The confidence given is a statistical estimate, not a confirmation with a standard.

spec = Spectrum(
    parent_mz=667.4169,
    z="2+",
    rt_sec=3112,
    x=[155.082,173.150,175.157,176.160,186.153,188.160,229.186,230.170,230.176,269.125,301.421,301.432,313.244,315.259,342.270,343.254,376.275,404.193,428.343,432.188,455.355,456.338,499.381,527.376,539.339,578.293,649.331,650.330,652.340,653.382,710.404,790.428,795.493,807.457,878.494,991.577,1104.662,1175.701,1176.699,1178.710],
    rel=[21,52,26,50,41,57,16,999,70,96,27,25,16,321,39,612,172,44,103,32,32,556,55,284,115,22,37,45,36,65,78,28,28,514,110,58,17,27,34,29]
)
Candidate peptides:
#1 [TMT6plex]-LLAPGNYK[TMT6plex], confident
Modified residues: a TMT 6/10/11-plex tag on the N-terminus and a TMT 6/10/11-plex tag on K8 | Molecular formula: C57[13C]8H106N12[15N]2O15 | Intensity explained: 85% | Protein match: Carboxypeptidase E (Cpe, Q00493) | Taxon: Mus musculus | Precursor neutral mass: 1332.819 Da | Order not shown by the fragments: none
Fragment ions:
* 155.082 = internal PG
* 230.170 = tag ion
* 269.125 = internal PGN
* 315.259 = a1
* 343.254 = b1
* 376.275 = y1
* 428.343 = a2
* 432.188 = internal PGNY
* 456.338 = b2
* 499.381 = a3
* 527.376 = b3
* 539.339 = y2
* 653.382 = y3
* 710.404 = y4
* 790.428 = y5-NH3
* 795.493 = b6
* 807.457 = y5
* 878.494 = y6
* 991.577 = y7

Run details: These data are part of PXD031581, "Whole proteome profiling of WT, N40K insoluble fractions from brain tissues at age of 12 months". The sample derives from Mus musculus. Proteins were cut into peptides with trypsin. Instrument = Q Exactive HF; fragmentation = HCD.